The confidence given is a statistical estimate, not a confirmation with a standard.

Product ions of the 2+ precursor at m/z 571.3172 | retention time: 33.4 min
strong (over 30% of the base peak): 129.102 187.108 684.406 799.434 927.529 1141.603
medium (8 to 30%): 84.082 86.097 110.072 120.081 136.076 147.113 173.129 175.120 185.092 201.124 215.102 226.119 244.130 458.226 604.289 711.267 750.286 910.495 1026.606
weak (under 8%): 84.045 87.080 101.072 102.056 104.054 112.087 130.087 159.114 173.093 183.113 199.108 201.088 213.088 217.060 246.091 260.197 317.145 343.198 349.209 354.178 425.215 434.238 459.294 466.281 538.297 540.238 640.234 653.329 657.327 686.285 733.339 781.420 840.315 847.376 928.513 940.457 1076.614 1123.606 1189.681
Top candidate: DVKDPQQALK
ID confidence: 0.99
Formula: C49H84N14O17 | Explained intensity: 63% | Cleavages seen: 7 of 9 | Protein: DNA excision repair protein ERCC-1 (ERCC1, P07992) | Position in protein: 174-183
Matched peaks: 147.11 = y1, 260.20 = y2, 459.29 = y4, 684.41 = y6, 799.43 = y7, 927.53 = y8, 1026.61 = y9, 215.10 = b2, 343.20 = b3, 458.23 = b4, 129.10 = y1-H2O, 130.09 = y1-NH3, 781.42 = y7-H2O, 910.50 = y8-NH3, 187.11 = a2, 185.09 = internal-DP-CO, 213.09 = internal-DP, 226.12 = internal-PQ, 244.13 = internal-KD, 354.18 = internal-PQQ, 425.22 = internal-PQQA, 538.30 = internal-PQQAL, 84.05 = imm(Q-NH3), 84.08 = imm(K-NH3), 86.10 = imm(L/I), 101.07 = imm(Q)

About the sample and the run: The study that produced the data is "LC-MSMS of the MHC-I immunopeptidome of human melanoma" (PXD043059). organism=Homo sapiens. The sample: extract: MHC class I immunoprecipitated peptides. The analysis was done without digesting the sample with a protease. Acquisition was done on orbitrap.